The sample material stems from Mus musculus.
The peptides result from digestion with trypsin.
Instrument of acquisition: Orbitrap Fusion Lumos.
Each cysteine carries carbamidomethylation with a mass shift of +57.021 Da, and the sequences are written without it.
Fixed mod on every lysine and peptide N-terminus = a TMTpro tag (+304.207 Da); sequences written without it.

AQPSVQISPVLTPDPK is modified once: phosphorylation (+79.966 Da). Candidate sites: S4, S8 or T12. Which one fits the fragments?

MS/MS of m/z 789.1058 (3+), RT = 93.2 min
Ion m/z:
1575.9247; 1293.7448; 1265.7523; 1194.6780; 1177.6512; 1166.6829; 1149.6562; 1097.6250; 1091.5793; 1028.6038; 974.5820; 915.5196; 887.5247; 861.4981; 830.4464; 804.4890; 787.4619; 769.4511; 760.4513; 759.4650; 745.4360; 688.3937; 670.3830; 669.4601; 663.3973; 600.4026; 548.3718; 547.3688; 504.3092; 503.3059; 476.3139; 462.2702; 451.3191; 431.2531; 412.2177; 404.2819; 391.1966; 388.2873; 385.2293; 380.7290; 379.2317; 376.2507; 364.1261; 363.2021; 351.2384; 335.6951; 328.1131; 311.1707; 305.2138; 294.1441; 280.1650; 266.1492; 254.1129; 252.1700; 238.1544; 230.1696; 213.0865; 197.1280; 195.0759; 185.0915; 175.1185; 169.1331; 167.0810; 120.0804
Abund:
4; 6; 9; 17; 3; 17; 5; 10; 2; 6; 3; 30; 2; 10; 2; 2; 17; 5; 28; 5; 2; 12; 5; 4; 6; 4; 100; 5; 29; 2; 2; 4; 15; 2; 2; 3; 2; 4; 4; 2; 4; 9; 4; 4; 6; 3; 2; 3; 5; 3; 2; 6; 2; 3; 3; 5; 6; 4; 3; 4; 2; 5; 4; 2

Ion evidence (b4+ at 688.3937, b5+ at 787.4619 and b6+ at 915.5196) fits S8, not S4. S8 accounts for y5++ at 431.2531, y5+ at 861.4981 and y6+ at 974.5820, which T12 cannot do. S8 is the site: AQPSVQIS(ph)PVLTPDPK.

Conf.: 99%
Peak labels: [(548.3718, "y2+"), (915.5196, "b6+"), (504.3092, "b2+"), (760.4513, "y4+"), (1194.6780, "b9-H3PO4+"), (787.4619, "b5+"), (451.3191, "y1+"), (688.3937, "b4+"), (861.4981, "y5+"), (1097.6250, "b8-H3PO4+"), (376.2507, "b1+"), (1028.6038, "b7+"), (1293.7448, "b10-H3PO4+"), (213.0865, "int PD"), (663.3973, "y3+"), (759.4650, "a5+"), (769.4511, "b5-H2O+"), (169.1331, "int PV-CO"), (670.3830, "b4-H2O+"), (305.2138, "tag ion"), (167.0810, "int PS-H2O"), (185.0915, "int PS"), (364.1261, "int S(ph)PV"), (197.1280, "int PV"), (974.5820, "y6+"), (830.4464, "y12-H2O++"), (887.5247, "a6+"), (412.2177, "int QPSV"), (431.2531, "y5++"), (476.3139, "a2+"), (380.7290, "y4++")]